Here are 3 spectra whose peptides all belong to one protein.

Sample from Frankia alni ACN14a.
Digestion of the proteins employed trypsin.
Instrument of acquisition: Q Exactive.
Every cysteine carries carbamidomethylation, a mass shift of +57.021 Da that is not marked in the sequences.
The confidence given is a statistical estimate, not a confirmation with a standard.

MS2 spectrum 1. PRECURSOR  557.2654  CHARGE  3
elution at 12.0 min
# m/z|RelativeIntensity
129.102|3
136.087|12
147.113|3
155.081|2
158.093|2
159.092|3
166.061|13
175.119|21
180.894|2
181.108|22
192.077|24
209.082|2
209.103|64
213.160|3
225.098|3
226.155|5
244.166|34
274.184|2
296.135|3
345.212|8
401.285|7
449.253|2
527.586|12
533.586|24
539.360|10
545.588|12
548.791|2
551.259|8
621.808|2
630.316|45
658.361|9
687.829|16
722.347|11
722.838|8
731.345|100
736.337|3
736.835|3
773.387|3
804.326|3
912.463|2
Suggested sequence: AHSDGSWRDQQQVR
ID confidence: 0.99
Peaks accounted for:
731.345  y_12 2+
209.103  b_2
630.316  y_10 2+
533.586  y_13 3+
181.108  a_2
175.119  y_1
687.829  y_11 2+
658.361  y_5
551.259  precursor-H2O 3+
722.838  y_12-NH3 2+
296.135  b_3
773.387  y_6
159.092  imm W
225.098  internal HS
158.093  y_1-NH3
621.808  y_10-NH3 2+
912.463  y_7-NH3
274.184  y_2

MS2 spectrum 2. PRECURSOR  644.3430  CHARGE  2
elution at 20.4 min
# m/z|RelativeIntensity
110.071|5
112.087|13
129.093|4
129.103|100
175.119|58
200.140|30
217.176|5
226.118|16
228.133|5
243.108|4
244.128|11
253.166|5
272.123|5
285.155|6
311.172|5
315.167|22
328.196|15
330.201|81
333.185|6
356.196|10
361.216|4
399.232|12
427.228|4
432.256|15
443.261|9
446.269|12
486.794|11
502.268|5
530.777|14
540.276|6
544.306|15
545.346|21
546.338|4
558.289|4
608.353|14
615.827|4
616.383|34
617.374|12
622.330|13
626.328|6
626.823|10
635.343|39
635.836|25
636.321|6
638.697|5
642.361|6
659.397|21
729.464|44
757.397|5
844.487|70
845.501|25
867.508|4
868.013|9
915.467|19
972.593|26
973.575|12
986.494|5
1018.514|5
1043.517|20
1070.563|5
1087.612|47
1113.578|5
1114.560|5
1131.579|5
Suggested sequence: GGIGAASDGRLTGR
ID confidence: 0.99
Peaks accounted for:
175.119  y_1
635.343  precursor-H2O 2+
200.140  a_3
635.836  precursor-NH3 2+
659.397  y_6
1043.517  y_11-NH3
915.467  y_9-NH3
328.196  a_5
530.777  y_11 2+
112.087  imm R-NH3
399.232  a_6
446.269  y_4
356.196  b_5
333.185  y_3
642.361  y_6-NH3
285.155  b_4
228.133  b_3
986.494  y_10-NH3
1113.578  b_13
757.397  y_7-NH3
502.268  y_10 2+
427.228  b_6
615.827  y_13 2+
Likely interfering peptide: AKDKDLALASVR [z=2] - b_3 315.167, y_3 361.216, y_4 432.256, b_4 443.261, b_5 558.289, y_7 729.464, y_8 844.487, y_10 1087.612

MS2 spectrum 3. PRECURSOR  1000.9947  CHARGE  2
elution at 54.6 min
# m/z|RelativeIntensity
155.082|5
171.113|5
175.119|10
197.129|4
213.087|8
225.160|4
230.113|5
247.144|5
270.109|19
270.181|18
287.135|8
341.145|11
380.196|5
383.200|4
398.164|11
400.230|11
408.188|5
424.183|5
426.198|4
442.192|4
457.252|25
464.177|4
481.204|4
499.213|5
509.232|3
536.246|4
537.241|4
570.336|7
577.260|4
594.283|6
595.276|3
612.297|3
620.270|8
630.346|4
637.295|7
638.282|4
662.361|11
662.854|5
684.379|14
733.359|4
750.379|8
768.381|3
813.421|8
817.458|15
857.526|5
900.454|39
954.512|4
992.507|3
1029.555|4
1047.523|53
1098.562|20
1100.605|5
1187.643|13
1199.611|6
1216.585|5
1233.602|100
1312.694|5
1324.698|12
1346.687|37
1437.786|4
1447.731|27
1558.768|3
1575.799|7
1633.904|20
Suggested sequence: GVGPDQTIWFSENLGPQR
ID confidence: 0.99
Peaks accounted for:
1233.602  y_10
1047.523  y_9
900.454  y_8
1346.687  y_11
1447.731  y_12
457.252  y_4
270.109  internal GPD
684.379  y_6
341.145  internal PDQ
398.164  internal GPDQ
400.230  y_3
175.119  y_1
813.421  y_7
750.379  b_8-H2O
213.087  internal PD
570.336  y_5
1575.799  y_13
637.295  b_7-H2O
230.113  internal QT
408.188  b_5-H2O
1216.585  y_10-NH3
155.082  internal GP
383.200  y_3-NH3
442.192  internal PDQT
638.282  b_7-NH3
536.246  b_6-H2O
426.198  b_5
1558.768  y_13-NH3
Likely interfering peptide: GLVVPVIHSAGDLNLTGLAR [z=2] - b_2 171.113, b_3 270.181, y_8 857.526, y_11 1100.605, y_12 1187.643, y_13 1324.698, y_14 1437.786, y_16 1633.904

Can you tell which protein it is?
Uncharacterized protein (FRAAL2378, Q0RN65).

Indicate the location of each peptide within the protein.
AHSDGSWRDQQQVR (22-35), GGIGAASDGRLTGR (42-55), GVGPDQTIWFSENLGPQR (108-125).

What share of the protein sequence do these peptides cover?
They cover 16% of the protein, 46 of its 285 residues.